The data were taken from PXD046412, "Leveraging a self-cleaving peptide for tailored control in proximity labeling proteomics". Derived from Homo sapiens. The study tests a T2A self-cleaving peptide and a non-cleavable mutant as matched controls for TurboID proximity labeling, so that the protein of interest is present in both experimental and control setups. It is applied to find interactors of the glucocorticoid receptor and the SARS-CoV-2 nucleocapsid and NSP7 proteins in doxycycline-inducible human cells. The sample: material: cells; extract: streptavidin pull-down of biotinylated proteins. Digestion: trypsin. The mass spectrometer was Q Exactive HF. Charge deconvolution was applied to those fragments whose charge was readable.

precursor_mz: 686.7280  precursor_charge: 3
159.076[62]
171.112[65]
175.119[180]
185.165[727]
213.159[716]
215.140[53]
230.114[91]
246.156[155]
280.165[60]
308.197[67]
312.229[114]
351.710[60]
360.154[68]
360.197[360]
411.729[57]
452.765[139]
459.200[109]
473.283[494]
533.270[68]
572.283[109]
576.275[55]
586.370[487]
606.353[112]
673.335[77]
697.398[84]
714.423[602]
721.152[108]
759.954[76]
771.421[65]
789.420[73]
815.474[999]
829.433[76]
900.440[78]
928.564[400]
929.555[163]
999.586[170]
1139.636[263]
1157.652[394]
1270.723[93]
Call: VLVGGGTGFIGTALTQLLNAR
Conf.: 99%
Modified residues: none; Elemental formula: C92H156N26O27; Monoisotopic mass: 2057.1633 Da; Explained intensity: 80%; Bonds covered: 13 of 20; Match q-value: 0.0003; Protein match: Epimerase family protein SDR39U1 (SDR39U1, Q9NRG7); Stretches of unproven order: V1-L2, G4-F9, G11-T12
Assigned peaks: int(GT) = 159.08; int(IG) = 171.11; y1 = 175.12; a2 = 185.17; b2 = 213.16; int(LT) = 215.14; int(TQ) = 230.11; y2 = 246.16; b3 = 312.23; y3 = 360.20; y4 = 473.28; y5 = 586.37; y6-NH3 = 697.40; y6 = 714.42; y7 = 815.47; y8 = 928.56; y9 = 999.59; y11-H2O = 1139.64; y11 = 1157.65; y12 = 1270.72